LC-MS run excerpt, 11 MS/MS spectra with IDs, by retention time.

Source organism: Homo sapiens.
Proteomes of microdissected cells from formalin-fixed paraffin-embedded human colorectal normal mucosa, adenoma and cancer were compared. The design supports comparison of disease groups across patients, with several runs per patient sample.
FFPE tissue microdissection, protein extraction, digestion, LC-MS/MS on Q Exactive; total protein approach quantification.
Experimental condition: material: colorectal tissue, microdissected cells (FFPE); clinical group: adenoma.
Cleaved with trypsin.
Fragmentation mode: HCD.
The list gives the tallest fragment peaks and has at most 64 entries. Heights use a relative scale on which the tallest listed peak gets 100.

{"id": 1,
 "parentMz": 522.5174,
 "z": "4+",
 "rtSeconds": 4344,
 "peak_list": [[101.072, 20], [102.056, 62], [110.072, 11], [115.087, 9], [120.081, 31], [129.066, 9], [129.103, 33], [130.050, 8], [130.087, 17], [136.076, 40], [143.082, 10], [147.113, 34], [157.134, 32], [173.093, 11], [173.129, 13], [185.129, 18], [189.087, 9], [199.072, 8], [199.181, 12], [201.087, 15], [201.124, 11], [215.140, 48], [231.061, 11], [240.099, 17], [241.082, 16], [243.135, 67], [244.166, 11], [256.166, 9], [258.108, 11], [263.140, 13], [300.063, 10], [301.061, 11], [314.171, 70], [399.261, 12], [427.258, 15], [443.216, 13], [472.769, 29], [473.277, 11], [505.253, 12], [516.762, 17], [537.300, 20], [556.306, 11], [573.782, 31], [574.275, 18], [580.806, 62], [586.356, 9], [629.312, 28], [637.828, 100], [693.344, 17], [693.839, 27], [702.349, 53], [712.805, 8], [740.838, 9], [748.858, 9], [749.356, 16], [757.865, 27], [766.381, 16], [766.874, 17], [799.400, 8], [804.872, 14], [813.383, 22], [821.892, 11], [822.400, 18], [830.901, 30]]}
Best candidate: IEALEQENSELERENRK, probability 99%
Cleavages seen: 9 of 16; Protein: Girdin (CCDC88A, Q3V6T2); Protein positions: 658-674
Fragment annotation: y1 at 147.11 | y7++ at 472.77 | y9++ at 580.81 | y10++ at 637.83 | y11++ at 702.35 | y12++ at 766.38 | y13++ at 830.90 | b2 at 243.14 | b3 at 314.17 | b4 at 427.26 | y1-H2O at 129.10 | y1-NH3 at 130.09 | y10-NH3++ at 629.31 | y11-H2O++ at 693.34 | y11-NH3++ at 693.84 | y12-NH3++ at 757.87 | y13-H2O++ at 821.89 | a2 at 215.14 | a4 at 399.26 | internal AL-CO at 157.13 | internal EA-CO at 173.09 | internal AL at 185.13 | internal EA at 201.09 | internal EQ-H2O at 240.10 | internal EQ at 258.11 | internal EALE at 443.22 | imm Q at 101.07 | imm E at 102.06 | y13-H2O++ isotope at 822.40

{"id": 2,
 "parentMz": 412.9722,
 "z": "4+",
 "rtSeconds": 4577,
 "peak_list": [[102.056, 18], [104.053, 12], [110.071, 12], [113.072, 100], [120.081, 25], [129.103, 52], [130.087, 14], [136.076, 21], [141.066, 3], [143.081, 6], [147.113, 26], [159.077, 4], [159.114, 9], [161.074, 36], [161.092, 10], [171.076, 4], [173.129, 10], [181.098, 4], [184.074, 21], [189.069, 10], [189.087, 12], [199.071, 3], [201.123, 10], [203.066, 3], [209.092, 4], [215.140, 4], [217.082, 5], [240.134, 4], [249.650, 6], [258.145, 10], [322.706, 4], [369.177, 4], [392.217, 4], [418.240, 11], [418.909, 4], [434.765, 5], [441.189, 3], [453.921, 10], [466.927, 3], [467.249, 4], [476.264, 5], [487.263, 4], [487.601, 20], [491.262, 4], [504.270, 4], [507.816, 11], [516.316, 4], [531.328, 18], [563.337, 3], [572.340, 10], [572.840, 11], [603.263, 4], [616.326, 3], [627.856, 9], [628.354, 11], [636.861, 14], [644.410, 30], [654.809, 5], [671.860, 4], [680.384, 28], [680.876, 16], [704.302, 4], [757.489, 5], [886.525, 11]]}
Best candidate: GMTSEEKEILIRDK, probability 99%
Cleavages seen: 11 of 13; Protein: Periostin (POSTN, Q15063); Protein positions: 543-556
Fragment annotation: y1 at 147.11 | y3 at 418.24 | y4 at 531.33 | y5 at 644.41 | y5++ at 322.71 | y6 at 757.49 | y7 at 886.53 | y8++ at 507.82 | y9++ at 572.34 | y10++ at 636.86 | y11++ at 680.38 | y11+++ at 453.92 | y12+++ at 487.60 | b2 at 189.07 | b11++ at 616.33 | y1-H2O at 129.10 | y1-NH3 at 130.09 | y7-H2O++ at 434.77 | y9-H2O++ at 563.34 | y10-H2O++ at 627.86 | y10-NH3++ at 628.35 | y11-NH3++ at 671.86 | a2 at 161.07 | internal TS-CO at 161.09 | internal TS-H2O at 171.08 | internal TS at 189.09 | internal SE-H2O at 199.07 | internal SE at 217.08 | internal EK-H2O at 240.13 | internal EK at 258.15 | imm E at 102.06 | imm M at 104.05 | y9++ isotope at 572.84

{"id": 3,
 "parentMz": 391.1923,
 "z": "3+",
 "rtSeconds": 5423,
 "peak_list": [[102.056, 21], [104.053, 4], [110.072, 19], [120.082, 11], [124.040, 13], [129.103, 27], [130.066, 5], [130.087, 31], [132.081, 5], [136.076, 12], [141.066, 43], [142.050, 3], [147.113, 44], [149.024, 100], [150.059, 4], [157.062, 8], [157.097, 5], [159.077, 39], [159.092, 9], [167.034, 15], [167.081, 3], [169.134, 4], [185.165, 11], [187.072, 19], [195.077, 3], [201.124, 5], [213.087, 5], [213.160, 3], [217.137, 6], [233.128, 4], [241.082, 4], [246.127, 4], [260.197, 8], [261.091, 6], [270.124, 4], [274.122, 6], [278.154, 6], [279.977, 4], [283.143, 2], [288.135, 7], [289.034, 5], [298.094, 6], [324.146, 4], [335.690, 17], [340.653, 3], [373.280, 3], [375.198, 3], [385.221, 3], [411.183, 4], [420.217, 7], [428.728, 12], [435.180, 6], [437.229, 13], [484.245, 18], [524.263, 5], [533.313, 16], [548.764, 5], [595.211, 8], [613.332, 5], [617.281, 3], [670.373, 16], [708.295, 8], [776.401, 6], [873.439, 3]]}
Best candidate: GEEWHC[+57.0215]LLK, probability 99%
Cleavages seen: 7 of 8; Protein: FHF complex subunit HOOK-interacting protein 1A (FHIP1A, Q05DH4); Protein positions: 265-273
Fragment annotation: y1 at 147.11 | y2 at 260.20 | y3 at 373.28 | y4 at 533.31 | y5 at 670.37 | y5++ at 335.69 | y6++ at 428.73 | b2 at 187.07 | y1-H2O at 129.10 | y1-NH3 at 130.09 | y6-NH3++ at 420.22 | y7-H2O++ at 484.25 | y8-H2O++ at 548.76 | a2 at 159.08 | internal HC[+57.0215]L at 411.18 | internal HC[+57.0215]LL at 524.26 | imm E at 102.06 | imm H at 110.07 | imm W at 159.09

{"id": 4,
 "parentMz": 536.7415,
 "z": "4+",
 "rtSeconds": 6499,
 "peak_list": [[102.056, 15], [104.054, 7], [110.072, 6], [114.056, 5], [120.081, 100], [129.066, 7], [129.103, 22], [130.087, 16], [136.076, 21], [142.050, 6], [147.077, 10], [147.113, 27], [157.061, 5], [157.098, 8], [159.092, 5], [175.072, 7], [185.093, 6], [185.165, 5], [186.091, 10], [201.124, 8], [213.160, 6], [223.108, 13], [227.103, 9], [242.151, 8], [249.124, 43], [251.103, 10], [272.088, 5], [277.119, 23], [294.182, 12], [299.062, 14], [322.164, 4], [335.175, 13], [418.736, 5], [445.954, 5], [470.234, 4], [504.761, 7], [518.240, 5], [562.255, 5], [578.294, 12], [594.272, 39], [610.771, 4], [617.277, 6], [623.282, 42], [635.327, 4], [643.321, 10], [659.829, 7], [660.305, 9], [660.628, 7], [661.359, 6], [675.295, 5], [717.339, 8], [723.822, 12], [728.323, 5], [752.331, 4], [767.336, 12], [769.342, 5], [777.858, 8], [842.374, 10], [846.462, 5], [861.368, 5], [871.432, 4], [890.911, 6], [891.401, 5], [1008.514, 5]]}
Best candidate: FESPEVAERAC[+57.0215]RMMN[+0.9840]GMK, probability 90%
Cleavages seen: 7 of 17; Protein: Heterogeneous nuclear ribonucleoprotein M (HNRNPM, P52272); Protein positions: 699-716
Fragment annotation: y1 at 147.11 | y3 at 335.18 | y12++ at 728.32 | y13++ at 777.86 | y14++ at 842.37 | y15++ at 890.91 | y15+++ at 594.27 | y15++++ at 445.95 | y16+++ at 623.28 | b2 at 277.12 | y1-H2O at 129.10 | y1-NH3 at 130.09 | y13-NH3++ at 769.34 | a2 at 249.12 | internal SP-CO at 157.10 | internal SP at 185.09 | internal PE at 227.10 | imm E at 102.06 | imm M at 104.05 | imm F at 120.08

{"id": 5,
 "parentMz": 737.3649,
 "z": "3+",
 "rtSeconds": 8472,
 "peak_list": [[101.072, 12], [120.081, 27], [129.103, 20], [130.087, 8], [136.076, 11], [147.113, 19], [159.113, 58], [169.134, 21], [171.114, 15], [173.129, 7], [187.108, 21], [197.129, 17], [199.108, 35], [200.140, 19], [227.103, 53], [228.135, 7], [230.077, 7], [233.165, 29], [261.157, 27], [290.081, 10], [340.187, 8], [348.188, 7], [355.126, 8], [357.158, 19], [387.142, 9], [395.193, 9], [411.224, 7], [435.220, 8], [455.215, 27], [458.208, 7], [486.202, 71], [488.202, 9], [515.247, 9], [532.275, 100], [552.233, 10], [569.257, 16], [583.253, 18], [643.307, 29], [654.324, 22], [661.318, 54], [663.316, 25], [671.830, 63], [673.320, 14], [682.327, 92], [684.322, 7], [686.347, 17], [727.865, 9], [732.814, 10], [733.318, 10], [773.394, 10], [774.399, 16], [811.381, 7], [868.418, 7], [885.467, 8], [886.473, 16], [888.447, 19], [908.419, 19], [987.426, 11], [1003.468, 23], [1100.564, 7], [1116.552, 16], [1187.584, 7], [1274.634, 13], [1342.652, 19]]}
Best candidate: SVPVC[+57.0215]EPVPEIDNIEPSSNK, probability 99%
Cleavages seen: 12 of 19; Protein: Activating transcription factor 7-interacting protein 1 (ATF7IP, Q6VMQ6); Protein positions: 293-312
Fragment annotation: y1 at 147.11 | y2 at 261.16 | y3 at 348.19 | y4 at 435.22 | y5 at 532.28 | y6 at 661.32 | y7 at 774.40 | y8 at 888.45 | y9 at 1003.47 | y10 at 1116.55 | y12 at 1342.65 | y12++ at 671.83 | b2 at 187.11 | b8 at 868.42 | y1-H2O at 129.10 | y1-NH3 at 130.09 | y5-NH3 at 515.25 | y6-H2O at 643.31 | y12-NH3++ at 663.32 | a2 at 159.11 | internal VP-CO at 169.13 | internal VP at 197.13 | internal EP-CO at 199.11 | internal NI-CO at 200.14 | internal EP at 227.10 | internal NI at 228.14 | internal DN at 230.08 | internal C[+57.0215]E at 290.08 | internal PEI at 340.19 | internal PVC[+57.0215] at 357.16 | internal PEID at 455.22 | internal PVC[+57.0215]E at 486.20 | internal PEIDN at 569.26 | internal PVC[+57.0215]EP at 583.25 | internal PVC[+57.0215]EPV at 682.33

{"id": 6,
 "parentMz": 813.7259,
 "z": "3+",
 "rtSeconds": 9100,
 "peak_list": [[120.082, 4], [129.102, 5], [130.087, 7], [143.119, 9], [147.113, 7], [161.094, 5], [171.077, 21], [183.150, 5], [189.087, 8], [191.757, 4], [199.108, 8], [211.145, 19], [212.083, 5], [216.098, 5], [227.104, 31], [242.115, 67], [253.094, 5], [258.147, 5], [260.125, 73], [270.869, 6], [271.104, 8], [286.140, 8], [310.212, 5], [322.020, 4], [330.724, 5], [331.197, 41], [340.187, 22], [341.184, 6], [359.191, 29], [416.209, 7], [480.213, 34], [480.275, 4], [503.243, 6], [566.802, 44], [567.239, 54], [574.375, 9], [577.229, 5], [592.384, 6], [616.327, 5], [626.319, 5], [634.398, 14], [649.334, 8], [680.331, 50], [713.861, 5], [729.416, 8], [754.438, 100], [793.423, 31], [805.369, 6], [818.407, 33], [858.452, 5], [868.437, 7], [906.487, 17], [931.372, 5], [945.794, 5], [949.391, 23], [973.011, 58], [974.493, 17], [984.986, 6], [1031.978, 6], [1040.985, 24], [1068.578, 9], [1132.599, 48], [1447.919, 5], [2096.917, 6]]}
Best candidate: TSAVPSTSTMSQEPELLISGM[+15.9949]EK, probability 90%
Cleavages seen: 10 of 22; Protein: Stimulator of interferon genes protein (STING1, Q86WV6); Protein positions: 348-370
Fragment annotation: y1 at 147.11 | y4 at 480.21 | y5 at 567.24 | y6 at 680.33 | y7 at 793.42 | y8 at 906.49 | y10 at 1132.60 | y10++ at 566.80 | y19++ at 1040.99 | b2 at 189.09 | b3 at 260.13 | b4 at 359.19 | y1-H2O at 129.10 | y1-NH3 at 130.09 | y2-H2O at 258.15 | y5-CH4SO at 503.24 | y6-CH4SO at 616.33 | y7-CH4SO at 729.42 | y19-H2O++ at 1031.98 | b2-H2O at 171.08 | b3-H2O at 242.12 | b4-H2O at 341.18 | b7-H2O at 626.32 | a2 at 161.09 | a4 at 331.20 | internal EP-CO at 199.11 | internal SQ at 216.10 | internal EP at 227.10 | internal PST at 286.14 | internal PEL at 340.19

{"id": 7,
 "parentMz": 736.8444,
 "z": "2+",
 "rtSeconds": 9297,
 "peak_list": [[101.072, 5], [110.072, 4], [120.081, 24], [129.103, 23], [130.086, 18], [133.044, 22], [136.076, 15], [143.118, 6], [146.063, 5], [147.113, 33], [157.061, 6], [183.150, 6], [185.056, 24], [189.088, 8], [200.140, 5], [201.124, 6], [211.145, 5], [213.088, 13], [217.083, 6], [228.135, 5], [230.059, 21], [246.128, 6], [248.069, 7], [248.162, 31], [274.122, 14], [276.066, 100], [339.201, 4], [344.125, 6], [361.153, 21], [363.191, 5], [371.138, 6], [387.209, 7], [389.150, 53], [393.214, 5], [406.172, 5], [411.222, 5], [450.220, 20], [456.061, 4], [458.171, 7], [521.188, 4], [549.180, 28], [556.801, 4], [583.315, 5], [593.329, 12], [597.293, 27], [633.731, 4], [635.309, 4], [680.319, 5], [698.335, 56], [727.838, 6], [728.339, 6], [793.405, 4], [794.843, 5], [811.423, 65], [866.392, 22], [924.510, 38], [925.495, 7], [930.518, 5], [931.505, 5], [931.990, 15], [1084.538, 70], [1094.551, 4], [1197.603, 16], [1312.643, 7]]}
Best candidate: C[+57.0215]DIC[+57.0215]LLTFSDTK, probability 99%
Cleavages seen: 11 of 11
Fragment annotation: y1 at 147.11 | y2 at 248.16 | y3 at 363.19 | y4 at 450.22 | y5 at 597.29 | y6 at 698.34 | y7 at 811.42 | y8 at 924.51 | y9 at 1084.54 | y11 at 1312.64 | b2 at 276.07 | b3 at 389.15 | b4 at 549.18 | y1-H2O at 129.10 | y1-NH3 at 130.09 | y6-H2O at 680.32 | y7-H2O at 793.41 | b3-H2O at 371.14 | a1 at 133.04 | a2 at 248.07 | a3 at 361.15 | a4 at 521.19 | prec-H2O++ at 727.84 | prec-NH3++ at 728.34 | internal DT-CO at 189.09 | internal DT at 217.08 | internal IC[+57.0215]-CO at 246.13 | internal IC[+57.0215] at 274.12 | internal IC[+57.0215]L at 387.21 | imm F at 120.08

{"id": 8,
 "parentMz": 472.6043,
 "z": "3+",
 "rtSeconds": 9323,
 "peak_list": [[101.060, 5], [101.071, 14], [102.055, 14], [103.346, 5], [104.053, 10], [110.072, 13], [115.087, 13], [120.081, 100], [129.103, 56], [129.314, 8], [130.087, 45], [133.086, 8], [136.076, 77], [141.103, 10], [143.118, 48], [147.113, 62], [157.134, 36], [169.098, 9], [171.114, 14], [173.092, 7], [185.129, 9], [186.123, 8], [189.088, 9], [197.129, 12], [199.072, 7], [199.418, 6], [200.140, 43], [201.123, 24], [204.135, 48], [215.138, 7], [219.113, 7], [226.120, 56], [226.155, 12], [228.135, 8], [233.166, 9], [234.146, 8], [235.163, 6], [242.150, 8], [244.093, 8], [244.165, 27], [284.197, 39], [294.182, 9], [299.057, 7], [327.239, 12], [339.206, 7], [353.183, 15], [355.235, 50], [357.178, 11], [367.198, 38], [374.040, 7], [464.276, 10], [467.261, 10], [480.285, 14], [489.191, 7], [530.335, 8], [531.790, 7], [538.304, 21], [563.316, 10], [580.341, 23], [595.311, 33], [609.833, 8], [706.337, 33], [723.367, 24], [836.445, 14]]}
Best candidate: LGLAPQIQDLYGK, probability 99%
Cleavages seen: 10 of 12; Protein: Ras GTPase-activating-like protein IQGAP1 (IQGAP1, P46940); Protein positions: 162-174
Fragment annotation: y1 at 147.11 | y2 at 204.14 | y3 at 367.20 | y4 at 480.29 | y5 at 595.31 | y6 at 723.37 | y7 at 836.45 | b2 at 171.11 | b3 at 284.20 | b4 at 355.24 | b6 at 580.34 | y1-H2O at 129.10 | y1-NH3 at 130.09 | y2-H2O at 186.12 | y6-NH3 at 706.34 | y6-H2O++ at 353.18 | b6-NH3 at 563.32 | a2 at 143.12 | a4 at 327.24 | internal AP-CO at 141.10 | internal LA-CO at 157.13 | internal AP at 169.10 | internal LA at 185.13 | internal PQ at 226.12 | internal QI at 242.15 | internal QD at 244.09 | internal IQD at 357.18 | internal PQIQ at 467.26 | imm Q at 101.07 | imm Y at 136.08

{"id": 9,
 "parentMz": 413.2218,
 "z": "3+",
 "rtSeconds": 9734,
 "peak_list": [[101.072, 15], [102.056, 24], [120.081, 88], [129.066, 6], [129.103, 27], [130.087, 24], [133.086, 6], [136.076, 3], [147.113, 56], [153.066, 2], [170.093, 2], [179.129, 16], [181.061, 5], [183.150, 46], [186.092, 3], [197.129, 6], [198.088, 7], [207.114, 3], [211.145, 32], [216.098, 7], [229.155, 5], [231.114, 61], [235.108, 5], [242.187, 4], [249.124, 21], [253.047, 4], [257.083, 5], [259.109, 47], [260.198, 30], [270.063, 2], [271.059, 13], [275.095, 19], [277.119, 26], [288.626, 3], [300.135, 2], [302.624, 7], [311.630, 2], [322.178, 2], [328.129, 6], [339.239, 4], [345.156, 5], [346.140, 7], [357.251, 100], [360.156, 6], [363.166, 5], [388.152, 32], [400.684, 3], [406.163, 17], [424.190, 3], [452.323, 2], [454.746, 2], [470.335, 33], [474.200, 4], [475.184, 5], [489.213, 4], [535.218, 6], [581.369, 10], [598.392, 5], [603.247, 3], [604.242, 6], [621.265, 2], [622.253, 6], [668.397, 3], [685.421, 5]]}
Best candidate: EFEFSQLPLK, probability 99%
Cleavages seen: 8 of 9; Protein: Signal recognition particle receptor subunit beta (SRPRB, Q9Y5M8); Protein positions: 231-240
Fragment annotation: y1 at 147.11 | y2 at 260.20 | y3 at 357.25 | y3++ at 179.13 | y4 at 470.34 | y5 at 598.39 | y6 at 685.42 | b2 at 277.12 | b3 at 406.16 | y1-H2O at 129.10 | y1-NH3 at 130.09 | y2-H2O at 242.19 | y3-H2O at 339.24 | y4-H2O at 452.32 | y5-NH3 at 581.37 | y6-NH3 at 668.40 | b2-H2O at 259.11 | b3-H2O at 388.15 | b4-H2O at 535.22 | b5-H2O at 622.25 | a1 at 102.06 | a2 at 249.12 | internal LP-CO at 183.15 | internal SQ-H2O at 198.09 | internal FS-CO at 207.11 | internal LP at 211.15 | internal SQ at 216.10 | internal FS at 235.11 | internal FSQ-H2O at 345.16 | internal FSQ at 363.17 | internal FEF at 424.19 | imm Q at 101.07 | imm F at 120.08

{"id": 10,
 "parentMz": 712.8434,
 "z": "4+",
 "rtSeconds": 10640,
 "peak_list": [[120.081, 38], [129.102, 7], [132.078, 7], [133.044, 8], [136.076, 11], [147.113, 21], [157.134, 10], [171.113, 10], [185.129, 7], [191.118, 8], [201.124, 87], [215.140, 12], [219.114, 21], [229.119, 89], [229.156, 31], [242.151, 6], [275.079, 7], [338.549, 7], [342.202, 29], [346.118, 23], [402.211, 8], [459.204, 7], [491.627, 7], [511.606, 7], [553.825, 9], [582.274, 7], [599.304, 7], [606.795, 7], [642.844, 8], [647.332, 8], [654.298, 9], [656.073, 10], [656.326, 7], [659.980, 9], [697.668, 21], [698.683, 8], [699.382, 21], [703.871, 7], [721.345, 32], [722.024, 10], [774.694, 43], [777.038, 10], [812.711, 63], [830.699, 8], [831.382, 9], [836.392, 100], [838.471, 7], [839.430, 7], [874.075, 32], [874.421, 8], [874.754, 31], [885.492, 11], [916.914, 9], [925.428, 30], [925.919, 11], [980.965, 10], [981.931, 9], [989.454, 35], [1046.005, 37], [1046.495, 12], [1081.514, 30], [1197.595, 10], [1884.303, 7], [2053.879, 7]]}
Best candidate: DLLANC[+57.0215]AIQGDLESRDC[+57.0215]SRMVPAEK, probability 90%
Cleavages seen: 9 of 24; Protein: Acyl-coenzyme A thioesterase 11 (ACOT11, Q8WXI4); Protein positions: 193-217
Fragment annotation: y1 at 147.11 | y16++ at 925.43 | y17++ at 989.45 | y17+++ at 659.98 | y18++ at 1046.01 | y18+++ at 697.67 | y19++ at 1081.51 | y19+++ at 721.35 | y20+++ at 774.69 | y21+++ at 812.71 | y22+++ at 836.39 | y23+++ at 874.08 | b2 at 229.12 | b3 at 342.20 | y1-H2O at 129.10 | y16-NH3++ at 916.91 | y17-NH3++ at 980.97 | a2 at 201.12 | internal LA-CO at 157.13 | internal LA at 185.13 | internal IQ at 242.15 | internal NC[+57.0215] at 275.08 | internal ANC[+57.0215] at 346.12 | internal LANC[+57.0215] at 459.20 | imm C(cam) at 133.04

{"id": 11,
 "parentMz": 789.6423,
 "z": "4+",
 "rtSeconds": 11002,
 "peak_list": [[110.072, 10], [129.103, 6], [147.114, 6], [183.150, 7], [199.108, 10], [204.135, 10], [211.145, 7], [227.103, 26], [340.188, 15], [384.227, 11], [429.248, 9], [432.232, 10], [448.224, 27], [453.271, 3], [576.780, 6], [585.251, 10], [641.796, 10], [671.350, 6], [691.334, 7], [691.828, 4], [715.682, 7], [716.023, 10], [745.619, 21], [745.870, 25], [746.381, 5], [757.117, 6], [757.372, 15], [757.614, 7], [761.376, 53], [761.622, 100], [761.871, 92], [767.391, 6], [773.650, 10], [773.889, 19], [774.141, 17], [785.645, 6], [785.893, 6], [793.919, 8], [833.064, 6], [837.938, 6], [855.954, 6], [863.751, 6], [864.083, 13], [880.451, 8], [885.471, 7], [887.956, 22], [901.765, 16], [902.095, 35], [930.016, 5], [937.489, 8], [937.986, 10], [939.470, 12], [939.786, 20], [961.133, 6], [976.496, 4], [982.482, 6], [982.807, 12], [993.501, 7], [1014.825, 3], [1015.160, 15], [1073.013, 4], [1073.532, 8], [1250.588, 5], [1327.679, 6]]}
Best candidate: IPEINSSDMSAHVTSPSGRVTEAEIVPM[+15.9949]GK, probability 90%
Cleavages seen: 12 of 29; Protein: Filamin-B (FLNB, O75369); Protein positions: 2121-2150
Fragment annotation: y1 at 147.11 | y2 at 204.14 | y4 at 448.22 | y15++ at 793.92 | y17++ at 887.96 | y18++ at 937.49 | y22+++ at 767.39 | y25+++ at 863.75 | y26+++ at 901.77 | y27+++ at 939.47 | y28+++ at 982.48 | y29+++ at 1014.83 | y29++++ at 761.38 | b2 at 211.15 | b3 at 340.19 | b4 at 453.27 | b12++ at 641.80 | b13++ at 691.33 | y1-H2O at 129.10 | y4-CH4SO at 384.23 | y10-NH3 at 1073.53 | y17-CH4SO++ at 855.95 | a2 at 183.15 | imm H at 110.07 | y29++++ isotope at 761.62 | y29++++ 2nd isotope at 761.87 | y25+++ isotope at 864.08 | y26+++ isotope at 902.10 | y18++ isotope at 937.99